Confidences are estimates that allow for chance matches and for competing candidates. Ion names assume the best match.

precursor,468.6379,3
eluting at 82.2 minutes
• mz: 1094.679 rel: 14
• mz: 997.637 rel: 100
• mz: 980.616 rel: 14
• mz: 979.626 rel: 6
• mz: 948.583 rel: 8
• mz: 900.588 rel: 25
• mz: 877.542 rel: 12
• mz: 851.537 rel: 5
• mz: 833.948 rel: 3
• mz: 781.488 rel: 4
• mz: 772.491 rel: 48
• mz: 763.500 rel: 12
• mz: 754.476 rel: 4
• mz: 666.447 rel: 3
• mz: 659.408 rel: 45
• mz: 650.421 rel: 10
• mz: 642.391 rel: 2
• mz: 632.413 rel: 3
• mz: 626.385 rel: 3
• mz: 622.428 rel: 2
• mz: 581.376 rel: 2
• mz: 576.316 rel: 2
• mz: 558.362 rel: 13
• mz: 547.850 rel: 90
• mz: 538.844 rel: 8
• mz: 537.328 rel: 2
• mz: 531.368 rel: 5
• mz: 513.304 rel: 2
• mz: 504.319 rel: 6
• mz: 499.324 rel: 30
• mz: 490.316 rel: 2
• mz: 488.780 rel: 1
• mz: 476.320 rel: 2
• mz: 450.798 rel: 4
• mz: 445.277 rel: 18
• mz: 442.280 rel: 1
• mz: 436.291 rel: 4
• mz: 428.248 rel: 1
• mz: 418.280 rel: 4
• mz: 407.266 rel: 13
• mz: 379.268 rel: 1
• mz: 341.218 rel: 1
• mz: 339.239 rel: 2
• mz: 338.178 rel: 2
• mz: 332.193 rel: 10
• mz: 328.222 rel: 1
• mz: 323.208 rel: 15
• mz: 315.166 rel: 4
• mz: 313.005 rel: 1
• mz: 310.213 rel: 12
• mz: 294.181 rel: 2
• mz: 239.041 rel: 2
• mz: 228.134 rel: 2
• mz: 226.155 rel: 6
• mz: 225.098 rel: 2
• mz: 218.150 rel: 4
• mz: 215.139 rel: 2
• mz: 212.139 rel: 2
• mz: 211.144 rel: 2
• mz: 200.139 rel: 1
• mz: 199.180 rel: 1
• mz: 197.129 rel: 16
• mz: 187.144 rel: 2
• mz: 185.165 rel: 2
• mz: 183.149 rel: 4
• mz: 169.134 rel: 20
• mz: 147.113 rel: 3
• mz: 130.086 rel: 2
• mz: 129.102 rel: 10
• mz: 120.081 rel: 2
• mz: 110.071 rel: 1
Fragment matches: 147.113 (y_1 +K); 218.150 (y_2 +A); 332.193 (y_3 +N); 445.277 (y_4 +L); 558.362 (y_5 +L); 659.408 (y_6 +T); 772.491 (y_7 +L); 900.588 (y_8 +K); 450.798 (y_8^2); 997.637 (y_9 +P); 499.324 (y_9^2); 547.850 (y_10^2 +P); 197.129 (b_2 +PV); 310.213 (b_3 +L); 407.266 (b_4 +P); 504.319 (b_5 +P); 632.413 (b_6 +K); 129.102 (y_1-H2O); 130.086 (y_1-NH3); 200.139 (y_2-H2O); 315.166 (y_3-NH3); 428.248 (y_4-NH3); 754.476 (y_7-H2O); 442.280 (y_8-NH3^2); 979.626 (y_9-H2O); 980.616 (y_9-NH3); 490.316 (y_9-H2O^2); 538.844 (y_10-H2O^2); 169.134 (a_2); 379.268 (a_4); 476.320 (a_5); 183.149 (int. LP-CO); 187.144 (int. LT-CO); 211.144 (int. LP); 215.139 (int. LT); 226.155 (int. PK); 228.134 (int. LN); 323.208 (int. PPK); 328.222 (int. LTL); 339.239 (int. PKL); 341.218 (int. LLN); 436.291 (int. LPPK); 650.421 (int. PPKLTL)
Proposed sequence: PVLPPKLTLLNAK - 0.99
Elemental formula: C67H118N16O16
Mass error: +0.5 ppm
Neutral mass: 1402.892 Da
Specificity: one end was not made by the enzyme

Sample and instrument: Species: Mus musculus. This study follows the proteome of the mouse mandible (dentary) through post-mortem time to see which cellular pathways persist or change after death. Dentaries from adult male mice kept at 21 °C after death were collected at 1, 3, 6, 24, 96, 168 and 720 h post-mortem, with three or four dentaries per time point, and compared by label-free spectral counting. The sample: strain: CBB6F1; material: mandible (dentary); genotype: wild type; treatment: post-mortem at 21 °C; time: 24 h post-mortem. The protease here was trypsin. Spectra were acquired on Q Exactive.